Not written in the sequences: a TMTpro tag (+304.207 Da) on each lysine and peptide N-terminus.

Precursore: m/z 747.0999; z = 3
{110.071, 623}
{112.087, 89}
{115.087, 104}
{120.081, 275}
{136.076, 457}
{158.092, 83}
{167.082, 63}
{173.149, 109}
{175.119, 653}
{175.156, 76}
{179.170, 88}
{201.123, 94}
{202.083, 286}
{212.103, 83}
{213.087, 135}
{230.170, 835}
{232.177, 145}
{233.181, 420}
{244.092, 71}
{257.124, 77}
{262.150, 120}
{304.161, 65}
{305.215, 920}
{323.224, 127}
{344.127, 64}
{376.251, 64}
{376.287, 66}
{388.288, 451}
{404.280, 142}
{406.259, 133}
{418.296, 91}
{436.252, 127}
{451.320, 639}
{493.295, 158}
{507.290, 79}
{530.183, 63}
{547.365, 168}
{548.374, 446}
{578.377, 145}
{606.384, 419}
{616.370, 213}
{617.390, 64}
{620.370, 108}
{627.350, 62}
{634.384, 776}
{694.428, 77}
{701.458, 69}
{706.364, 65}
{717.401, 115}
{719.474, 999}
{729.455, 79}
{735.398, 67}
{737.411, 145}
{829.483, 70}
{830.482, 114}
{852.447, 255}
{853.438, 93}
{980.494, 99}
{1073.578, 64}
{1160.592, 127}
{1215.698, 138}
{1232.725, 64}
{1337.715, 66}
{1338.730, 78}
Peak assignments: 451.320 y1 +K, 694.428 y6^2, 406.259 b1 +T, 493.295 b2 +S, 606.384 b3 +L, 737.411 b4 +M, 852.447 b5 +N(deam), 980.494 b6 +Q, 578.377 a3, 136.076 immonium Y, 305.215 whole tag
First choice: TSLMN(deam)QYVNKK - 0.99
PTMs: deamidation on N5
Mass error: -3.8 ppm
Share of listed intensity explained: 26%
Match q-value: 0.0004
Protein: Ras-related protein Rab-7a (RAB7A, P51149)
Organism: Homo sapiens
Neutral mass: 2238.278 Da

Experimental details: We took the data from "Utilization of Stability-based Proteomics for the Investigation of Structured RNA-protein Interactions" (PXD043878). Species: Homo sapiens. Sample details: strain: LNCaP; material: nuclear lysate. The enzyme used for digestion was trypsin. MS/MS on Orbitrap Exploris 480, fragmentation by HCD.